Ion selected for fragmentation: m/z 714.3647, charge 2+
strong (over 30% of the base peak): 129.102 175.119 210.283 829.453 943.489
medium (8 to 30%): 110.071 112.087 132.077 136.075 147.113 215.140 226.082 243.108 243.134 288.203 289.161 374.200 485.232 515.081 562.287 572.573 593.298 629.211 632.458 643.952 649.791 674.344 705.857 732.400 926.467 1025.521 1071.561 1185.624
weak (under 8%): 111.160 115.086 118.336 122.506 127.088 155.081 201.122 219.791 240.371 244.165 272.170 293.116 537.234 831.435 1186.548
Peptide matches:
#1 LENQNPGGSIKDR | near certain
Modifications: none | Cleavages seen: 6 of 12 | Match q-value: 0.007 | Order taken from the database: L1-E2, G7-D12
Ions assigned:
y1 175.12
y7 732.40
y8 829.45
y9 943.49
y10 1071.56
y11(2+) 593.30
b2 243.13
b4 485.23
y9-NH3 926.47
a2 215.14
parent-NH3(2+) 705.86
R-NH3 immonium 112.09

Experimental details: Digestion of the proteins employed trypsin. The instrument was Q Exactive HF.